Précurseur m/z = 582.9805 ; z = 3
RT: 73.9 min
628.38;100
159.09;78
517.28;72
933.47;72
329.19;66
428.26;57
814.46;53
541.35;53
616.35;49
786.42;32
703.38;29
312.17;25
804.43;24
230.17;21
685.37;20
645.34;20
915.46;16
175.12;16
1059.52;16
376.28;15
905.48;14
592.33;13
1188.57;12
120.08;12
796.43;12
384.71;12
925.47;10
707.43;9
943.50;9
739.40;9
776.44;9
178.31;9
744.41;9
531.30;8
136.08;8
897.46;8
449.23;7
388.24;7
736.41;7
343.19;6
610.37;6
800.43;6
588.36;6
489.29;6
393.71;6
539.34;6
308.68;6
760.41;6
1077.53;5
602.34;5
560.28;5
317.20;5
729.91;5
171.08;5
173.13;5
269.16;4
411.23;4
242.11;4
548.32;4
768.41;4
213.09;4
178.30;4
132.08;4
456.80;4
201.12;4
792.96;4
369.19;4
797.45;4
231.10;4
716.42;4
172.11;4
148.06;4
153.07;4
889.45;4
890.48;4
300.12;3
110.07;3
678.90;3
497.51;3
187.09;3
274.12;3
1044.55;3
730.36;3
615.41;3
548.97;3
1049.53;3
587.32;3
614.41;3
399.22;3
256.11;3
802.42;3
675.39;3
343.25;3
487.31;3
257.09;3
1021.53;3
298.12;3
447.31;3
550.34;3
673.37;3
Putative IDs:
1) (tmt)-SAEVSTEWSIVPGR, probability 0.99
Mods: a TMT 6/10/11-plex tag on the N-terminus
Formula: C74[13C]4H124N19[15N]O25
Calculated mass: 1745.9151 Da
Backbone bonds with an ion: 12 of 13
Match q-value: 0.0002
Neutral mass: 1745.920 Da
Stretches of unproven order: P12-G13
Marked peaks:
159.09,W immonium
173.13,int SI-CO
175.12,y(1)
201.12,int SI
213.09,int TE-H2O
230.17,cleaved tag
231.10,int TE
256.11,int WS-H2O
274.12,int WS
312.17,y(3)-NH3
317.20,b(1)
329.19,y(3)
388.24,b(2)
399.22,y(7)-NH3^2
411.23,y(4)-NH3
428.26,y(4)
489.29,a(3)
517.28,b(3)
541.35,y(5)
588.36,a(4)
610.37,y(6)-H2O
616.35,b(4)
628.38,y(6)
675.39,a(5)
685.37,b(5)-H2O
703.38,b(5)
776.44,a(6)
786.42,b(6)-H2O
804.43,b(6)
814.46,y(7)
905.48,a(7)
915.46,b(7)-H2O
933.47,b(7)
943.50,y(8)
1044.55,y(9)
1188.57,b(9)-H2O

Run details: The sample analysed here came from Arabidopsis thaliana. Sample details: strain: Col-4; material: seedlings; genotype: wild type; medium: half-strength Murashige and Skoog, 1% sucrose, agar; fraction: 5. Digested with trypsin. Mass spectrometer: Orbitrap Fusion Lumos. Fragmentation method: HCD.